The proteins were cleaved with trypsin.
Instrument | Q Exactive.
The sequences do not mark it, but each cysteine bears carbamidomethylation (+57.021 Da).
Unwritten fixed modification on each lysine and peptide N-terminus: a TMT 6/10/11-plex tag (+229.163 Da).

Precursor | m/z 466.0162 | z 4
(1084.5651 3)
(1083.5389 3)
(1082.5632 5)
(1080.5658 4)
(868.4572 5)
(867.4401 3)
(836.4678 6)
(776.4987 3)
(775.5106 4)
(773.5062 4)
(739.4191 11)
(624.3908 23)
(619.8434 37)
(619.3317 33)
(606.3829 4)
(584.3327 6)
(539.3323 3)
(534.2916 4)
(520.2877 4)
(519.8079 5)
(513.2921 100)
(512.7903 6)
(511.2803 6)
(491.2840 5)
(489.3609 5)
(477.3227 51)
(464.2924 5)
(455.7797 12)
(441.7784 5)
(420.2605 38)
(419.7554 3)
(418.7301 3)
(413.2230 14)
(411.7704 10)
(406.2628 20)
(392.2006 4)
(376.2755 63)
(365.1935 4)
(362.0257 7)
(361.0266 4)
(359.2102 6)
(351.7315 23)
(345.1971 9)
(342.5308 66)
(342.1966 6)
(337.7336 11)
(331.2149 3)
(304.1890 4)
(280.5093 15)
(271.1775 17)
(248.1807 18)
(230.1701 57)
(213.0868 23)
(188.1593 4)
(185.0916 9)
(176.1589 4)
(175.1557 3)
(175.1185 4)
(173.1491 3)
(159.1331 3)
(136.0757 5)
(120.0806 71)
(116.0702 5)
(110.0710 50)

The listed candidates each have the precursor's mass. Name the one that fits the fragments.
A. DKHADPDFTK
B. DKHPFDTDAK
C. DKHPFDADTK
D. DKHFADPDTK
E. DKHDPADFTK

DKHADPDFTK, listed as A.

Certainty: 99%
Peak annotations:
- b5^2+, 513.2921
- imm F, 120.0806
- b5^3+, 342.5308
- y1, 376.2755
- whole tag, 230.1701
- y2, 477.3227
- imm H, 110.0710
- b3^2+, 420.2605
- b7^2+, 619.3317
- internal DP, 213.0868
- y3, 624.3908
- b2^2+, 351.7315
- b3^3+, 280.5093
- b7^3+, 413.2230
- b4^2+, 455.7797
- y4, 739.4191
- internal DP-28, 185.0916
- b1, 345.1971
- y5, 836.4678
- b4^3+, 304.1890
- y3-18, 606.3829